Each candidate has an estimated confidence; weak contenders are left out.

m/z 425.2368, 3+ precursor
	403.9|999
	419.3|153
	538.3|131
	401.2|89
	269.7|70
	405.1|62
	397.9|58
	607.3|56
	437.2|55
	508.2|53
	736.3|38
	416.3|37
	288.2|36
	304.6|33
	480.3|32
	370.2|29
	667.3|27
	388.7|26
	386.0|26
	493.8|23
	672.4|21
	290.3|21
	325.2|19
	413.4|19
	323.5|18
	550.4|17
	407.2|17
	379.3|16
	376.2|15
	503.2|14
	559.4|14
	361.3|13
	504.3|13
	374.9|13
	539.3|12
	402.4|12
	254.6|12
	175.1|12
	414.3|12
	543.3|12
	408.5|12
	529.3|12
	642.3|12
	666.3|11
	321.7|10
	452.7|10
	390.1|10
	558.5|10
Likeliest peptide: [TMT6plex]-MM[Oxidation]VEHLLR (prob. 0.75); [TMT6plex]-M[Oxidation]MVEHLLR (prob. 0.20)
Species: Homo sapiens; Precursor neutral mass: 1272.689 Da
Peaks accounted for, taking the likeliest candidate:
419.3: p-H2O 3+
538.3: y4
401.2: y3
269.7: y4 2+
607.3: b3
437.2: b5 2+
508.2: b2
736.3: b4
288.2: y2
480.3: a2
667.3: y5
493.8: b6 2+
539.3: y4 iso1
402.4: y3 iso1

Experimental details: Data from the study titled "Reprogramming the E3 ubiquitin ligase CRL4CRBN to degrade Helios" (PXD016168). The sample comes from Homo sapiens. The sample: run type: fraction series; strain: Jurkat; material: cells; health: T-cell acute lymphoblastic leukemia cell line; time: 4 hours; tmt channels: vehicle (DMSO) x3, ALV1 1 µM, ALV2 1 µM; fraction: 1. Peptides were produced with trypsin as the protease. Mass spectrometer Orbitrap Fusion Lumos, fragmentation CID. Fragment tolerance: 0.5 m/z.